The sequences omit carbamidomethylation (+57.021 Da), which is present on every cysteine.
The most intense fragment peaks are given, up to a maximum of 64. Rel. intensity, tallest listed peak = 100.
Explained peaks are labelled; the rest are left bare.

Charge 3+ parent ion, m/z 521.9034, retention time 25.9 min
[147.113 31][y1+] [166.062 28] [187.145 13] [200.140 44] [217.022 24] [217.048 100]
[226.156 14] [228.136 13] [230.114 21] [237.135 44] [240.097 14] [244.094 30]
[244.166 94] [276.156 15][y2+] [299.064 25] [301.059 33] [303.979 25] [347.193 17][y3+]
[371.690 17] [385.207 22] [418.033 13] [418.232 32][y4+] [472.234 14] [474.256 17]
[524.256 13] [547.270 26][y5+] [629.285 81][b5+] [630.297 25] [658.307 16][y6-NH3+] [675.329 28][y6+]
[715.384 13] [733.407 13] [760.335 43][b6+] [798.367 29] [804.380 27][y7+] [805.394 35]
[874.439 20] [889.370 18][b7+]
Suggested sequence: LREDDMEQEAAEK
Posterior probability: 99%
Competing matches: n/a
PTMs: none
Share of listed intensity explained: 31%
Bond coverage: 8 of 12
Measured neutral mass: 1562.688 Da
Order not shown by the fragments: L1-D5

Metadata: The sample comes from Danio rerio. Sample details: material: photoreceptor outer segments (retina); genotype: bbs1 knockout; time: adult, 5 months; extract: sucrose gradient enriched outer segments. Enzyme: trypsin. The instrument in this experiment was Q Exactive HF; ions were fragmented by HCD.